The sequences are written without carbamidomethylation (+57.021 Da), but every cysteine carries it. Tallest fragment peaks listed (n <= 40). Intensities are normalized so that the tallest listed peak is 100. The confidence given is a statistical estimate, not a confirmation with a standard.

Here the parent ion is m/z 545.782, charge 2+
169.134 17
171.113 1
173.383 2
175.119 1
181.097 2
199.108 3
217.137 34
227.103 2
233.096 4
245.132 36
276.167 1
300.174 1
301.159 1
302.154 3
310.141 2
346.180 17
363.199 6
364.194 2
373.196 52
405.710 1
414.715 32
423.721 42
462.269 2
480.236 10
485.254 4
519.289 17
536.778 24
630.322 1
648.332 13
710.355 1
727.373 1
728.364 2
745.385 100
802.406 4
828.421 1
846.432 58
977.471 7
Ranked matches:
1. LMTPQ[Deamidated]GVSTR - 99%
Chemical formula: C45H79N13O16S
Calculated monoisotopic mass: 1089.5488 Da
Matched intensity: 93%
Cleavages seen: 9 of 9
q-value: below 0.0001
Source protein: Lipoprotein LpqB (FEAC_19450, A0A0D8FST7)
Observed mass: 1089.549 Da
Assignments:
171.113 → int(TP-CO)
175.119 → y1
181.097 → int(TP-H2O)
199.108 → int(TP)
217.137 → a2
227.103 → int(PQ[Deamidated])
233.096 → int(MT)
245.132 → b2
276.167 → y2
346.180 → b3
363.199 → y3
364.194 → y7-H2O++
373.196 → y7++
414.715 → y8-H2O++
423.721 → y8++
462.269 → y4
480.236 → y9-H2O++
519.289 → y5
536.778 → precursor-H2O++
630.322 → y6-H2O
648.332 → y6
710.355 → b7-H2O
727.373 → y7-H2O
728.364 → b7
745.385 → y7
828.421 → y8-H2O
846.432 → y8
977.471 → y9

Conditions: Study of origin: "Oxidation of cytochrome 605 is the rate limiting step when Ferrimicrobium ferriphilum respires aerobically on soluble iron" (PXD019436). Biological source: Ferrimicrobium acidiphilum DSM 19497. Sample details: strain: DSM 19497; material: cells. Protease for the digest: trypsin. Mass spectrometer Orbitrap Fusion, fragmentation HCD.